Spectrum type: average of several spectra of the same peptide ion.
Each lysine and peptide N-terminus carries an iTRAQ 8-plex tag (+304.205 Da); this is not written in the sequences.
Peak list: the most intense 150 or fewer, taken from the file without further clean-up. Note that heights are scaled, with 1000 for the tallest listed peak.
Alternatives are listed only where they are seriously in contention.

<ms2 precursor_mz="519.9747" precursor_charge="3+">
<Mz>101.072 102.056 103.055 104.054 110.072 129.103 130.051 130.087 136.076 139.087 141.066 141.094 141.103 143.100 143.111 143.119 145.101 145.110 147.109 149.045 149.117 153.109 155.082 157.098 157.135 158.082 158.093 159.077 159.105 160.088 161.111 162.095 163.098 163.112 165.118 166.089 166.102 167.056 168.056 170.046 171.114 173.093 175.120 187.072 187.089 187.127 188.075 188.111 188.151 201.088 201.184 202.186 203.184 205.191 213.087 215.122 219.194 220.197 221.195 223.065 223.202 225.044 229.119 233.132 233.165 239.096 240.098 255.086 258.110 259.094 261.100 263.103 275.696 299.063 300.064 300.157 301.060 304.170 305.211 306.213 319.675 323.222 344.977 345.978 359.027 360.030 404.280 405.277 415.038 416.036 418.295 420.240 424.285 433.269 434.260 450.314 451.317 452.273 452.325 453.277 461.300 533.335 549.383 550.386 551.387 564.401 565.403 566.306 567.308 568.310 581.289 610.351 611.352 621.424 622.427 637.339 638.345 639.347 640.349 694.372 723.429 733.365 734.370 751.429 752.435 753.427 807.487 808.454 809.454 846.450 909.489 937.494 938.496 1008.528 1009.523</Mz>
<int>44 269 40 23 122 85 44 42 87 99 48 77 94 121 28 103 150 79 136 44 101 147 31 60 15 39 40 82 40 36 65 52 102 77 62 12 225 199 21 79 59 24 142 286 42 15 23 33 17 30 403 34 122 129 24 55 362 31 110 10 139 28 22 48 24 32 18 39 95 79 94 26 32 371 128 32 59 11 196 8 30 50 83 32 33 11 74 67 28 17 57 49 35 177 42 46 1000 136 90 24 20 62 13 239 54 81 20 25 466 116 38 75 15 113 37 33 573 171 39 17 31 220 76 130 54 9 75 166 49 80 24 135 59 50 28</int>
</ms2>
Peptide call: FN(+0.98)AIGEAVK
Estimated confidence: 0.99
PTMs: deamidation on N2
Molecular formula: C57[13C]14H116N16[15N]2O20
Calculated mass: 1556.9024 Da
Matched intensity: 37%
Protein: Protein YdgH (ydgH, P76177)
Location: 46-54
Organism: Escherichia coli
Residues the ladder does not order: F1-N2
Identified fragments:
imm. E: 102.056
internal GEA-18: 240.098
internal GEA: 258.110
y2^2: 275.696
internal N(+0.98)AI: 300.157
whole tag: 305.211
whole tag 13C: 306.213
a1: 424.285
y1: 451.317
y1 13C: 452.325
y2: 550.386
y2 13C: 551.387
b2: 567.308
b2 13C: 568.310
a3: 610.351
a3 13C: 611.352
y3: 621.424
y3 13C: 622.427
b3: 638.345
b3 13C: 639.347
b3 13C2: 640.349
a4: 723.429
b4: 751.429
b4 13C: 752.435
b4 13C2: 753.427
y5: 807.487
b5: 808.454
b5 13C: 809.454
a6: 909.489
b6: 937.494
b6 13C: 938.496
b7: 1008.528
b7 13C: 1009.523

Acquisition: The sample analysed here came from Escherichia coli. Fragmented using HCD.